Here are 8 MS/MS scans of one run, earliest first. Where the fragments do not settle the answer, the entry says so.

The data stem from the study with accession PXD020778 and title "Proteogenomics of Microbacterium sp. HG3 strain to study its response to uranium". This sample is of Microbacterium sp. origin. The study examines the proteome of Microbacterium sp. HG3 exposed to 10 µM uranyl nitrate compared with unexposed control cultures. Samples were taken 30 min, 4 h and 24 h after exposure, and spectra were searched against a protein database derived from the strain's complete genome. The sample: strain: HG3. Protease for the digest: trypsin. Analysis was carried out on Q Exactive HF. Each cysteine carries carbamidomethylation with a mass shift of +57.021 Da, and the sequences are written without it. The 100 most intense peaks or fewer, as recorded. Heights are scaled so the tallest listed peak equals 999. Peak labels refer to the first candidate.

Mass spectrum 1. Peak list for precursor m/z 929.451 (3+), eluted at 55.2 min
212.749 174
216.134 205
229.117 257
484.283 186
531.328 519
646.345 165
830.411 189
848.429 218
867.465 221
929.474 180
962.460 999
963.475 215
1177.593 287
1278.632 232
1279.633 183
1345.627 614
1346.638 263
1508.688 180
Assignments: 531.33 = y5, 646.35 = y6 +D, 848.43 = y7 +W[Oxidation], 962.46 = y8 +N, 1177.59 = y10 +SK, 1278.63 = y11 +T, 229.12 = b2 +VE, 484.28 = b4 +VR, 867.47 = b8, 1345.63 = b12, 1508.69 = b13 +Y, 830.41 = y7-H2O, 216.13 = int. SK, 1279.63 = y11 iso1, 1346.64 = b12 iso1
Assignment: VEVRPASQFSEDYTSKNW[Oxidation]DVSGLR
How sure: 40%

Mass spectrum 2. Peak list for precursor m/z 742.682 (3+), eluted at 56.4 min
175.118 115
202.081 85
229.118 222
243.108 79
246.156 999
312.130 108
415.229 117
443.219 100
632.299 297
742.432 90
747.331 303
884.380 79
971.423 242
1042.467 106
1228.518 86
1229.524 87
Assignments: 175.12 = y1 +R, 246.16 = y2 +A, 632.30 = y6, 747.33 = y7 +N[Deamidated], 884.38 = y8 +H, 971.42 = y9 +S, 1042.47 = y10 +A, 1228.52 = y12 +DA, 243.11 = b4, 443.22 = b6 +SL, 312.13 = b5-H2O, 415.23 = a6, 202.08 = int. GGS, 229.12 = int. LD, 1229.52 = y12 iso1
Assignment: AGGGSLDVVEIDAASHN[Deamidated]GVDDAR
How sure: 90%
PTMs: deamidation on N17
Calculated monoisotopic mass: 2225.0196 Da
Bond coverage: 10 of 22

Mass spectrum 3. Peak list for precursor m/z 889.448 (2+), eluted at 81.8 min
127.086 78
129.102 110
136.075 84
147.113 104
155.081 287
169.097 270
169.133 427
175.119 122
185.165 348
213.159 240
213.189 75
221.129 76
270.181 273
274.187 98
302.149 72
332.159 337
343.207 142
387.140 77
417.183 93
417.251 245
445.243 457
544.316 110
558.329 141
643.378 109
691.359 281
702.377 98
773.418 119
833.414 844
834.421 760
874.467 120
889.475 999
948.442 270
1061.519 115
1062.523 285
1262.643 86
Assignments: 175.12 = y1 +R, 343.21 = y3 +PA, 833.41 = y7, 948.44 = y8 +D, 1061.52 = y9 +I, 213.16 = b2 +VL, 270.18 = b3 +G, 185.17 = a2, 136.08 = immonium Y, 834.42 = y7 iso1, 1062.52 = y9 iso1
Assignment: VLGMDTVIDPYTEPAR selected as M+1
How sure: 90%
PTMs: none
Calculated monoisotopic mass: 1775.8764 Da
Bond coverage: 7 of 15

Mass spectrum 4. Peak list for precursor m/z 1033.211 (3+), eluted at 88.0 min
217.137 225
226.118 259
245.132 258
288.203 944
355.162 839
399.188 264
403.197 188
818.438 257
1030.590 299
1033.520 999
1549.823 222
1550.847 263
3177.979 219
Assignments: 288.20 = y2 +LR, 818.44 = y8, 1030.59 = y10 +LV, 1549.82 = y15, 245.13 = b2 +ML, 403.20 = b4 +GT, 217.14 = a2, 226.12 = int. PQ, 355.16 = int. PQE, 399.19 = int. PATE
Assignment: MLGTPQEPVPATEPVPGIHDLVGVTGTDLR selected as M+1
How sure: 60%

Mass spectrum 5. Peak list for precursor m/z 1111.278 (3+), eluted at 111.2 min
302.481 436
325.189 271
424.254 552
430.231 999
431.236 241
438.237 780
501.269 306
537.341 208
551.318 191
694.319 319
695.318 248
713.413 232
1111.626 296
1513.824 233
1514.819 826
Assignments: 430.23 = y4, 501.27 = y5 +A, 713.41 = y7 +IV, 1513.82 = y15, 325.19 = int. PIN, 424.25 = int. PINV, 537.34 = int. PINVL, 694.32 = int. PPENQQ, 431.24 = y4 iso1, 695.32 = int. PPENQQ iso1, 1514.82 = y15 iso1
Assignment: TATLSIPINVLPPENQQPVFTGAEVIVAPGEK selected as M+2
How sure: 55%

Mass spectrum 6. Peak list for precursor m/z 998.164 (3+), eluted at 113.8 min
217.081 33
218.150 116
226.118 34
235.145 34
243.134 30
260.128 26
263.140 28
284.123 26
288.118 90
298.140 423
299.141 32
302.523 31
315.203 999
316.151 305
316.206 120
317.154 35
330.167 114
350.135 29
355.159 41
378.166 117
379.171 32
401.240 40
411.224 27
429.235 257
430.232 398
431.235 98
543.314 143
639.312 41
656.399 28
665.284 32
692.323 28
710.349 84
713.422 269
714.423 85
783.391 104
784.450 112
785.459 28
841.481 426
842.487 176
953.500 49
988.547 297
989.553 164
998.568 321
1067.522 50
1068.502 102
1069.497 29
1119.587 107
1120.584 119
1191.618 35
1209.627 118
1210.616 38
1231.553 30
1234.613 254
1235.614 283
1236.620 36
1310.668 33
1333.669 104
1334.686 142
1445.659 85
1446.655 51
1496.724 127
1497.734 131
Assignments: 218.15 = y2 +AK, 315.20 = y3 +P, 430.23 = y4 +D, 543.31 = y5 +I, 656.40 = y6 +I, 713.42 = y7 +G, 784.45 = y8 +A, 841.48 = y9 +G, 988.55 = y10 +F, 1119.59 = y11 +M, 1234.61 = y12 +D, 1333.67 = y13 +V, 316.15 = b3 +VSE, 429.24 = b4 +L, 783.39 = b8, 953.50 = b10 +GL, 1209.63 = b13 +NAA, 1310.67 = b14 +T, 1496.72 = b16 +GE, 298.14 = b3-H2O, 411.22 = b4-H2O, 401.24 = a4, 217.08 = int. SE, 226.12 = int. PAG, 235.15 = int. YV-CO, 243.13 = int. EL, 263.14 = int. YV, 284.12 = int. DPA, 288.12 = int. TGE, 330.17 = int. SEL, 350.14 = int. GEY, 378.17 = int. YVD, 299.14 = b3-H2O iso1, 316.21 = y3 iso1, 317.15 = b3 iso1, 379.17 = int. YVD iso1, 431.24 = y4 iso1, 714.42 = y7 iso1, 785.46 = y8 iso1, 842.49 = y9 iso1, 989.55 = y10 iso1, 1120.58 = y11 iso1, 1235.61 = y12 iso1, 1236.62 = y12 iso2, 1497.73 = b16 iso1
Assignment: VSELPAGQ[Deamidated]GLNAATGEYVDMFGAGIIDPAK
How sure: 90%
PTMs: deamidation on Q8
Calculated monoisotopic mass: 2991.4536 Da
Bond coverage: 19 of 29

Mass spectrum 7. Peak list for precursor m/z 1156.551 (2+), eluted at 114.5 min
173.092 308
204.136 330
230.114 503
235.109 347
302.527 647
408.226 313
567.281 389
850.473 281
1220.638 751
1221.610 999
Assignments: 204.14 = y2 +GK, 567.28 = y5 +SFE, 850.47 = y8 +GIL, 1220.64 = y12, 173.09 = b2 +TA, 230.11 = b3 +G, 235.11 = int. SF
Assignment: TAGIDWADFNPSADGILSFEGK selected as M+1
How sure: 90%
PTMs: none
Calculated monoisotopic mass: 2310.0804 Da
Bond coverage: 6 of 21

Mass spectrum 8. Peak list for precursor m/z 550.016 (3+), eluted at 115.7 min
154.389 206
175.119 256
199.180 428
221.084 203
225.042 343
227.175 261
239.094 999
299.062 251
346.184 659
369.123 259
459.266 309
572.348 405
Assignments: 175.12 = y1 +R, 346.18 = y3 +GN, 459.27 = y4 +L, 572.35 = y5 +L, 227.18 = b2 +II, 199.18 = a2
Assignment: IILGPLAQGLVLLGNR selected as M+1
How sure: 90%
PTMs: none
Calculated monoisotopic mass: 1646.0243 Da
Bond coverage: 5 of 15